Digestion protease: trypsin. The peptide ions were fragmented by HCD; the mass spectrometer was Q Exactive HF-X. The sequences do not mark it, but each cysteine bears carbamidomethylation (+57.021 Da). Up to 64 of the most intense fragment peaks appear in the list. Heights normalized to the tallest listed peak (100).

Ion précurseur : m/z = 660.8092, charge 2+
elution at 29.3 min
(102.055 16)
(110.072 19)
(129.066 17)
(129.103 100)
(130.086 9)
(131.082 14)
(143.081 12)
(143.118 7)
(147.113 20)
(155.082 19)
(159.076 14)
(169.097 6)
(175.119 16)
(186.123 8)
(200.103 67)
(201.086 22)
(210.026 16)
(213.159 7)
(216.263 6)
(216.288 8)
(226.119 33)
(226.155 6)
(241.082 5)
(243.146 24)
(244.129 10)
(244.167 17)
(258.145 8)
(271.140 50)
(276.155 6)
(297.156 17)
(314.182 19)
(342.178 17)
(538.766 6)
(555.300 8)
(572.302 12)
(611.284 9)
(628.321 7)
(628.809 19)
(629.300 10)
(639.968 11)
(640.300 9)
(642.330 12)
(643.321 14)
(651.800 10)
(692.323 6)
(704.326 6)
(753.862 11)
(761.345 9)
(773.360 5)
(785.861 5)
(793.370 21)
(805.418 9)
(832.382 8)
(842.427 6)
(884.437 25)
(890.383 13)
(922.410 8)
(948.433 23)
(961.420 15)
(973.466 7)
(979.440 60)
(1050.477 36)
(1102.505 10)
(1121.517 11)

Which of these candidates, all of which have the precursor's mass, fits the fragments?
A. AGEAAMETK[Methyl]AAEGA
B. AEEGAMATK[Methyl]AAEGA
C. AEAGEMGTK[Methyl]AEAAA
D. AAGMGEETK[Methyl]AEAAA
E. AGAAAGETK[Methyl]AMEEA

Result: E, AGAAAGETK[Methyl]AMEEA.

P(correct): 0.99
Peaks accounted for: 200.103 is b3, 979.440 is y9, 271.140 is b4, 1050.477 is y10, 243.146 is a4, 201.086 is y2-H2O, 793.370 is y7, 314.182 is a5, 342.178 is b5, 129.066 is b2, 102.055 is imm. E, 961.420 is y9-H2O, 1121.517 is y11, 1102.505 is b12, 629.300 is b8, 651.800 is p-H2O^2+, 611.284 is b8-H2O, 922.410 is y8, 973.466 is b11, 842.427 is b10, 692.323 is y6